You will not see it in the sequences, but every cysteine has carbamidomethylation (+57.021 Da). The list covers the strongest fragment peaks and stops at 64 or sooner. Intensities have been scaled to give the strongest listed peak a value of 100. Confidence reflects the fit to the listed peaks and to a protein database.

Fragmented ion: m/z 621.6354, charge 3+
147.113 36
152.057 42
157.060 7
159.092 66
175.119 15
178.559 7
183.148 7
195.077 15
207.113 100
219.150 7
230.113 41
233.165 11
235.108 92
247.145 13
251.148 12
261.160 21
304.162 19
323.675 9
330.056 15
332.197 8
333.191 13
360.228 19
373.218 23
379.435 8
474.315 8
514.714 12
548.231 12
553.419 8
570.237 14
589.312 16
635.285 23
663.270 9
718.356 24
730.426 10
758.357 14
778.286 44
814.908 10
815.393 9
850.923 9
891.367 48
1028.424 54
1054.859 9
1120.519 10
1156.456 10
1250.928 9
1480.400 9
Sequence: YALFVLQHIDDDEER
Estimated probability: 99%
Elemental formula: C83H123N21O28
Mass error: -0.1 ppm
Explained intensity: 55%
From protein: Nuclear pore complex protein Nup98-Nup96 (npp-10, G5EEH9)
Location: 1461-1475
Organism: Caenorhabditis elegans
Observed mass: 1861.884 Da
Peaks accounted for:
175.12  y1+
207.11  a2+
219.15  FV-CO internal
233.17  LF-CO internal
235.11  b2+
247.15  FV internal
261.16  LF internal
304.16  y2+
332.20  ALF internal
360.23  LFV internal
514.71  y8++
548.23  y4+
570.24  y9-NH3++
635.29  y10++
758.36  y12++
778.29  y6+
814.91  y13++
891.37  y7+
1028.42  y8+

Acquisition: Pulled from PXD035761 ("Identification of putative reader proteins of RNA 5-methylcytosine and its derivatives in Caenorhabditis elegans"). The sample was taken from Caenorhabditis elegans. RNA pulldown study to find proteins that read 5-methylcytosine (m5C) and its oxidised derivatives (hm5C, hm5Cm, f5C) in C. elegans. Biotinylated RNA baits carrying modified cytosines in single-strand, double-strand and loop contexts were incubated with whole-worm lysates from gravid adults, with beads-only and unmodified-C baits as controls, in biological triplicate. Sample details: material: whole worm lysate, RNA bait pulldown; time: gravid adult; medium: NGM plates with E. coli HB101. Cleaved with trypsin. Measured on Q Exactive. These are deconvoluted peaks, so an ion of higher charge, the precursor included, can appear at its 1+ m/z.